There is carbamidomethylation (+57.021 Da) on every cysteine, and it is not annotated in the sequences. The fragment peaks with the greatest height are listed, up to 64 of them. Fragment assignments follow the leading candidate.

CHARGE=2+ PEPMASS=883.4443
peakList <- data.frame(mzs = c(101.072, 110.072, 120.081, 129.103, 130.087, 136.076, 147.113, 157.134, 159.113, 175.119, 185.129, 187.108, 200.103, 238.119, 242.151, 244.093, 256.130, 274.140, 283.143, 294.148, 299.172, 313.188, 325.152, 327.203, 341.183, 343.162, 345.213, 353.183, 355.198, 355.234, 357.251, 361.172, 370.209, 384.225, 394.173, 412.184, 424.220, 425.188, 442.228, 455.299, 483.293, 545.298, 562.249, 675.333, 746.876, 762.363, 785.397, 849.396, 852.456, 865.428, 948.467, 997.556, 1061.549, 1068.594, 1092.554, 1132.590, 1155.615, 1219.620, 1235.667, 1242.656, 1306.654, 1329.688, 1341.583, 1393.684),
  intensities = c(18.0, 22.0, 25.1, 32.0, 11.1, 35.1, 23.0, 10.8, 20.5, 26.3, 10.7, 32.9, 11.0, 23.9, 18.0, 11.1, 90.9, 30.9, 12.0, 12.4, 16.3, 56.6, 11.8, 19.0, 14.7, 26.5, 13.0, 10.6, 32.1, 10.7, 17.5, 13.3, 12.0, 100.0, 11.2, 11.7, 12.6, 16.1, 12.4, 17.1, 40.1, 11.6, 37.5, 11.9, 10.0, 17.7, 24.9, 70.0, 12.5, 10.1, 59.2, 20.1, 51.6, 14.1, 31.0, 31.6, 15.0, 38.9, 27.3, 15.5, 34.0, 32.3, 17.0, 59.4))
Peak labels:
147.113  y1 +K
294.148  y2 +M[Oxidation]
425.188  y3 +M
562.249  y4 +H
675.333  y5 +L
762.363  y6 +S
849.396  y7 +S
948.467  y8 +V
1061.549  y9 +L
1132.590  y10 +A
1219.620  y11 +S
1306.654  y12 +S
1393.684  y13 +S
746.876  y14++ +V
187.108  b2 +VS
274.140  b3 +S
129.103  y1-H2O
130.087  y1-NH3
785.397  y7-CH4SO
997.556  y9-CH4SO
1068.594  y10-CH4SO
1155.615  y11-CH4SO
1242.656  y12-CH4SO
1329.688  y13-CH4SO
256.130  b3-H2O
355.198  b4-H2O
442.228  b5-H2O
159.113  a2
157.134  internal AL-CO
185.129  internal AL
361.172  internal SSVS
110.072  immonium H
Best candidate: VSSVSSSALVSSLHMM[Oxidation]K 0.95
Modified residues: oxidation on M16
Molecular formula: C73H128N20O26S2
Bond coverage: 15 of 16
Species: Homo sapiens
Measured neutral mass: 1764.874 Da
Order not fixed by the main ion series: V1-S2

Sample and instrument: In terms of species, the sample is from Homo sapiens. Experimental condition: material: bladder tissue; method: LC-MS/MS, Q Exactive HF. For digestion, trypsin was used. Fragmentation type: HCD.